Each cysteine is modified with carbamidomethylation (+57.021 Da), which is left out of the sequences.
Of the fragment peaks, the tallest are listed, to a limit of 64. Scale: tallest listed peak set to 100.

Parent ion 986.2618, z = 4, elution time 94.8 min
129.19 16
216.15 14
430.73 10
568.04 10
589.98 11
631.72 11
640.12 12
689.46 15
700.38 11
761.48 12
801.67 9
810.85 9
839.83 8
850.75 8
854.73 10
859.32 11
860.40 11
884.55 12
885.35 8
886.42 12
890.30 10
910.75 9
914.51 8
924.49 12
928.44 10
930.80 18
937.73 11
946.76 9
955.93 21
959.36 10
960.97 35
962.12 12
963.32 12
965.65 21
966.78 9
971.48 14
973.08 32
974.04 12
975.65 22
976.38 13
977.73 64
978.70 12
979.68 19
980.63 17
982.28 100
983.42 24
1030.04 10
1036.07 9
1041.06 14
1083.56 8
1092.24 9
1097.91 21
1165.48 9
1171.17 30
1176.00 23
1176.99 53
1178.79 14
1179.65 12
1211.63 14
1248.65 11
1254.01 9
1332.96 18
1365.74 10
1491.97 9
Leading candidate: no confident match

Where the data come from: Taxonomy: Methylorubrum extorquens PA1. The study examines how rare-earth elements such as La3+ regulate methanol dehydrogenases and other proteins in the phyllosphere bacterium Methylobacterium extorquens PA1. Proteomes of bacteria recovered from Arabidopsis thaliana leaves (in planta) were compared with those of bacteria grown on plates, and La3+-regulated proteins were identified in defined media. Conditions of this sample: strain: PA1; material: bacterial cells; setting: in planta (Arabidopsis thaliana phyllosphere). Proteins were digested with trypsin. Spectra from Orbitrap Fusion, fragmentation method HCD. Low-resolution MS/MS; allow 0.5 m/z on fragment masses.